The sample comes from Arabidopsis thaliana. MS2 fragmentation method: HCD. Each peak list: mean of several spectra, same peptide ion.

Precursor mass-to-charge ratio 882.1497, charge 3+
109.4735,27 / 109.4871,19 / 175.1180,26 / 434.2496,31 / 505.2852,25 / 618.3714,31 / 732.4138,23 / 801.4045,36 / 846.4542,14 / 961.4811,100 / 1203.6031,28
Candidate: (itraq8)-EALNNDIELVLLTTPTTPTER
Confidence: probable
Modified residues: an iTRAQ 8-plex tag on the N-terminus
Bonds covered: 9 of 20
Protein match: Tryptophan synthase alpha chain, chloroplastic (TSA1, Q42529)
Residues: 188-208
Order not shown by the fragments: I7-E8, L9-T14, P15-E20
Peaks accounted for: 175.1180 y1, 434.2496 b1, 505.2852 b2, 618.3714 b3, 732.4138 b4, 801.4045 y7, 846.4542 b5, 961.4811 b6, 1203.6031 b8